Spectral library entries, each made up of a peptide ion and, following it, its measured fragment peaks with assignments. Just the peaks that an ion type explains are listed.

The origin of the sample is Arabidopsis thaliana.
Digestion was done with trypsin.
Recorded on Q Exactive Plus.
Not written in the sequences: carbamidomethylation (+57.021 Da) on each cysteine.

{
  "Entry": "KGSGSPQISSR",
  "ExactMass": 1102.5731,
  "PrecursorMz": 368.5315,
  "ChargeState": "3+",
  "ions": [[86.097,100,"imm(L/I)"],[84.081,85,"imm(K-NH3)"],[462.267,71,"y4"],[349.184,71,"y3"],[175.119,59,"y1"],[84.045,46,"imm(Q-NH3)"],[417.209,43,"b5"],[573.301,32,"y5-NH3"],[399.201,22,"b5-H2O"],[101.071,19,"imm(Q)"],[642.323,14,"b7"],[335.680,14,"y6-NH3^2+"],[112.088,13,"imm(R-NH3)"],[590.331,12,"y5"],[158.093,11,"y1-NH3"],[262.153,10,"y2"],[444.253,8,"y4-H2O"],[245.126,8,"y2-NH3"],[624.306,6,"b7-H2O"],[332.158,6,"y3-NH3"],[330.178,5,"b4"],[514.264,5,"b6"],[400.190,5,"b5-NH3"]]
}
Est. probability: 99%

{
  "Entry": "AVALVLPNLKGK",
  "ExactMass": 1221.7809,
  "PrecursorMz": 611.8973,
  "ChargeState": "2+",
  "ions": [[129.102,100,"y1-H2O"],[86.097,98,"imm(L/I)"],[143.118,68,"a2"],[242.150,64,"b3"],[656.409,61,"y6"],[171.113,47,"b2"],[769.493,39,"y7"],[355.233,29,"b4"],[1052.679,25,"y10"],[868.559,24,"y8"],[147.113,20,"y1"],[284.197,17,"internal-VAL"],[325.186,16,"internal-LPN"],[981.636,13,"y9"],[130.086,10,"y1-NH3"],[526.845,9,"y10^2+"],[327.239,8,"a4"],[204.134,8,"y2"],[187.107,7,"y2-NH3"]]
}
Est. probability: 99%

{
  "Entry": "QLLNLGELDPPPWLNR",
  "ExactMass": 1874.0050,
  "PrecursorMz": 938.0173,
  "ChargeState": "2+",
  "ions": [[879.485,100,"y7"],[565.337,9,"b5-NH3"],[228.135,9,"internal-LN"],[242.150,7,"b2"],[1293.662,7,"y11"],[214.155,7,"a2"],[452.251,7,"b4-NH3"],[355.234,6,"b3"],[782.432,5,"y6"],[978.526,5,"b9-H2O"],[1406.737,4,"y12"],[862.459,4,"y7-NH3"],[469.275,4,"b4"],[175.120,4,"y1"],[159.092,3,"imm(W)"],[685.384,3,"y5"],[1521.789,3,"y13 M+1"],[338.207,3,"b3-NH3"],[994.515,3,"y8"],[341.220,3,"internal-LLN"],[289.163,3,"y2"],[1634.866,3,"y14 M+1"],[224.140,2,"b2-H2O"],[751.402,2,"b7-NH3"],[451.269,2,"b4-H2O"],[1520.798,2,"y13"],[928.991,2,"p-H2O^2+"],[200.140,2,"internal-LN-CO"],[564.350,2,"b5-H2O"],[622.358,2,"b6-NH3"],[225.124,2,"b2-NH3"],[402.245,2,"y3"],[582.362,2,"b5"],[996.529,2,"b9"],[1108.597,2,"y9 M+1"],[1633.867,2,"y14"],[337.224,1,"b3-H2O"],[768.424,1,"b7"],[1236.638,1,"y10"],[414.199,1,"internal-NLGE"],[1107.589,1,"y9"]]
}
Est. probability: 90%

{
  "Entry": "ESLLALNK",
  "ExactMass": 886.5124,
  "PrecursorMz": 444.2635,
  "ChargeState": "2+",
  "ions": [[86.097,100,"imm(L/I)"],[261.156,18,"y2"],[129.102,18,"y1-H2O"],[558.361,16,"y5"],[374.240,11,"y3"],[102.055,10,"a1"],[147.113,9,"y1"],[84.081,9,"imm(K-NH3)"],[199.072,9,"b2-H2O"],[312.156,6,"b3-H2O"],[84.045,6,"imm(E-H2O)"],[185.129,5,"internal-LA"],[199.181,5,"internal-LL-CO"],[189.087,5,"a2"],[671.447,5,"y6"],[244.129,4,"y2-NH3"],[217.082,4,"b2"],[173.129,4,"internal-SL-CO"],[425.240,4,"b4-H2O"],[130.086,4,"y1-NH3"],[157.134,3,"internal-LA-CO"],[227.175,3,"internal-LL"],[298.213,3,"internal-LLA"],[201.124,2,"internal-SL"],[87.056,2,"imm(N)"],[758.477,2,"y7"],[279.683,2,"y5^2+"],[299.172,2,"internal-ALN"],[228.135,2,"internal-LN"],[428.252,2,"y4-NH3"],[496.277,1,"b5-H2O"],[330.167,1,"b3"],[412.257,1,"internal-LALN"]]
}
Est. probability: 99%